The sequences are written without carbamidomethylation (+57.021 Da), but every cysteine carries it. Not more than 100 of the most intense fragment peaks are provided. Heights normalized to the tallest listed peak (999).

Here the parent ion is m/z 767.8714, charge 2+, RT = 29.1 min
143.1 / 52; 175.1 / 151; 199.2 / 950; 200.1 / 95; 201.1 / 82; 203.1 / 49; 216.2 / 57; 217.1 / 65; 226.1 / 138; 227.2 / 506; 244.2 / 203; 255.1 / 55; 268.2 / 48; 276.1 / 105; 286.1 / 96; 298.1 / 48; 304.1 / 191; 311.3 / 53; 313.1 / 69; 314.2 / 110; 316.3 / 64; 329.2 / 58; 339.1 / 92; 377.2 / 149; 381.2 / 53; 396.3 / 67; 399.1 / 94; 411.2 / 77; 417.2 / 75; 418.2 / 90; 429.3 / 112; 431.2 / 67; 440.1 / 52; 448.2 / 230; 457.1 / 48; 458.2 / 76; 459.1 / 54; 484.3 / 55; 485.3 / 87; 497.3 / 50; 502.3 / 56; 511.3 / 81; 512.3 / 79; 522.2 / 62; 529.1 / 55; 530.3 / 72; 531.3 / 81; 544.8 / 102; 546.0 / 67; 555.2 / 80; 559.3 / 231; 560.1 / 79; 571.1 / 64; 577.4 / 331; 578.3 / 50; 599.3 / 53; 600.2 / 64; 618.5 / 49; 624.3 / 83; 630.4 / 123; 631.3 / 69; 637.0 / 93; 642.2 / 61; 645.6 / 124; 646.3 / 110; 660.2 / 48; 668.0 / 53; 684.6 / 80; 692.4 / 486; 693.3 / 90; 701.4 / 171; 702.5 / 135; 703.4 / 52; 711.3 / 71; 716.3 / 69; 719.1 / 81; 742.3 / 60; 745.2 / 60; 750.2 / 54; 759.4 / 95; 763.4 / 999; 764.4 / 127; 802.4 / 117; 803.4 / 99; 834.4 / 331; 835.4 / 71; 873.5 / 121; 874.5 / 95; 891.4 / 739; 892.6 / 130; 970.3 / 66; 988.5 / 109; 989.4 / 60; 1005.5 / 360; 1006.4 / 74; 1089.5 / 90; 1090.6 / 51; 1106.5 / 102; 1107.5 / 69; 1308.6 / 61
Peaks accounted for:
mz,ion
175.1,y1 +R
276.1,y2 +T
377.2,y3 +T
448.2,y4 +A
577.4,y5 +E
692.4,y6 +D
763.4,y7 +A
834.4,y8 +A
891.4,y9 +G
1005.5,y10 +N
1106.5,y11 +T
1308.6,y13 +SD
711.3,y14(2+) +L
227.2,b2 +LL
314.2,b3 +S
429.3,b4 +D
530.3,b5 +T
701.4,b7 +NG
431.2,y4-17
559.3,y5-18
873.5,y9-18
988.5,y10-17
1089.5,y11-17
411.2,b4-18
199.2,a2
286.1,a3
502.3,a5
560.1,y5-18 iso1
578.3,y5 iso1
693.3,y6 iso1
764.4,y7 iso1
835.4,y8 iso1
892.6,y9 iso1
989.4,y10-17 iso1
1006.4,y10 iso1
1090.6,y11-17 iso1
1107.5,y11 iso1
Putative peptide: LLSDTNGAADEATTR
Posterior probability: 0.99
PTMs: none | Chemical formula: C61H103N19O27 | Mass error: +0.8 ppm | Cleavages seen: 14 of 14 | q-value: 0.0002 | Residues the ladder does not order: none

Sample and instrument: The study covers Rhizobium sp. Leaf68 and Sphingomonas sp. Leaf257. Cell pellets lysed in urea with sonication, reduced, alkylated, trypsin digested, C18 desalted; analysed by nanoUPLC on Orbitrap Fusion Tribrid, 3% ACN/0.1% FA resolubilization. The proteins were cleaved with trypsin. Instrument used: Orbitrap Fusion. Fragmentation used: HCD. Fragment tolerance: 0.5 m/z.